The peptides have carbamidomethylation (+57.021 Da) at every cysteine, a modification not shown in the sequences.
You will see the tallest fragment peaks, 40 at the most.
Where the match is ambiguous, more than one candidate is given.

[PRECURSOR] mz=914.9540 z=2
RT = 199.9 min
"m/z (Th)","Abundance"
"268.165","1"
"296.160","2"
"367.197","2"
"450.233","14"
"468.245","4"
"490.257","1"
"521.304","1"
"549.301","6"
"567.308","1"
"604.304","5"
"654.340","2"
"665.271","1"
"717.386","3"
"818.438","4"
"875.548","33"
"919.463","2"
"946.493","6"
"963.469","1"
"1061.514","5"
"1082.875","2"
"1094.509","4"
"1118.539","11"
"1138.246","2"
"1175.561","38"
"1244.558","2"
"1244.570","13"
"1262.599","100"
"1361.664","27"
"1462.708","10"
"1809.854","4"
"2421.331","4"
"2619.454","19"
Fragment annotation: 490.257: y4, 604.304: y5, 717.386: y6, 818.438: y7, 946.493: y8, 1061.514: y9, 1118.539: y10, 1175.561: y11, 1262.599: y12, 1361.664: y13, 1462.708: y14, 296.160: b3, 367.197: b4, 468.245: b5, 567.308: b6, 654.340: b7, 1244.570: y12-H2O, 450.233: b5-H2O, 549.301: b6-H2O, 1094.509: b12-H2O, 268.165: a3
Peptide call: (-17.03)-QAIATVSGGDQTINSVER (confidence 99%)
Modified residues: cyclisation to pyroglutamate on the N-terminus; Molecular formula: C75H125N23O30; Calculated mass: 1827.8963 Da; Explained intensity: 78%; Precursor neutral mass: 1827.893 Da; Order not shown by the fragments: Q1-I3, S15-R18

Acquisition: Sample species: Physcomitrium patens. Proteolysis was carried out with trypsin. MS/MS acquired on LTQ Orbitrap Velos.